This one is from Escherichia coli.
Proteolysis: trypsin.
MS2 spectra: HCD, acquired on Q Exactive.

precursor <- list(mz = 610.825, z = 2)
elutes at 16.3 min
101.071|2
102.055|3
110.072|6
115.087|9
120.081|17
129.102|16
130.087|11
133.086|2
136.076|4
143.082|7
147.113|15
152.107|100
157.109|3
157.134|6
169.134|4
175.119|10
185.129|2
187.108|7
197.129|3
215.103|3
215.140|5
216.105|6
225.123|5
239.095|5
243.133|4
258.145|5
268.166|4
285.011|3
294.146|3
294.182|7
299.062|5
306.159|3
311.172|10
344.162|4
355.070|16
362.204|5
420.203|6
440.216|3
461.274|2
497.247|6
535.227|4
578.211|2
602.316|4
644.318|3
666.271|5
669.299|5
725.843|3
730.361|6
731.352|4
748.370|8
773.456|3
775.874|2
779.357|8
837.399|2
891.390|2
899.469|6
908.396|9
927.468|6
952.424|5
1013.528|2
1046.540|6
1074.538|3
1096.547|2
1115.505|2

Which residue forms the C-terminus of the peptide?
K = lysine.

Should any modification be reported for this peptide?
Yes, this peptide has crotonylation on K7.

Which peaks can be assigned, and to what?
147.113	y1 +K
294.182	y2 +F
497.247	b4
644.318	b5 +F
731.352	b6 +S
927.468	b7 +K(+68.03)
1074.538	b8 +F
129.102	y1-H2O
130.087	y1-NH3
1046.540	y8-H2O
899.469	a7
602.316	precursor-NH3++
101.071	immonium Q
120.081	immonium F

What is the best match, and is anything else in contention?
RQPDFSK(+68.03)FK
Match confidence: 99%

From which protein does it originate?
1,4-dihydroxy-2-naphthoyl-CoA synthase (menB, P0ABU0), residues 274 to 282.